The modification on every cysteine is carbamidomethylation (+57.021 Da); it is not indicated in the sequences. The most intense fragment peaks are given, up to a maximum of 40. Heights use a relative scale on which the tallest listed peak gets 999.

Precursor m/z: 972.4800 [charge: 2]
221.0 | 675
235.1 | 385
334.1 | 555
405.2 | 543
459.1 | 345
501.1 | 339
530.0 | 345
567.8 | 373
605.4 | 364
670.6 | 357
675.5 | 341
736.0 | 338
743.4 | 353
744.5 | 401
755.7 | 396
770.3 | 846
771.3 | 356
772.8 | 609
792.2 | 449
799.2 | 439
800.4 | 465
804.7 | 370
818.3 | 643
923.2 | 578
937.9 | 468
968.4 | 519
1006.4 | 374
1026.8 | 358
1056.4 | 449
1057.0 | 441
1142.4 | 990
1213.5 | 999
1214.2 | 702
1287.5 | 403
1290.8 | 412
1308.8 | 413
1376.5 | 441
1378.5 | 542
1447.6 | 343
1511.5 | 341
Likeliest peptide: YGLVAYASSM[+15.9949]DQIGPLSR
Assignment confidence: 0.60
Not ruled out: another sequence or form, 0.40
Fragment annotation: [(770.3, "y(7)"), (221.0, "b(2)"), (334.1, "b(3)"), (771.3, "y(7) M+1"), (1511.5, "y(14)")]

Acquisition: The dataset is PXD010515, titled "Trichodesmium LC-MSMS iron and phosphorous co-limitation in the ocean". Sample species: Trichodesmium erythraeum IMS101. Proteins were proteolysed with trypsin. The peptides were measured on Orbitrap Fusion. MS2 resolution: low (0.5 m/z tolerance).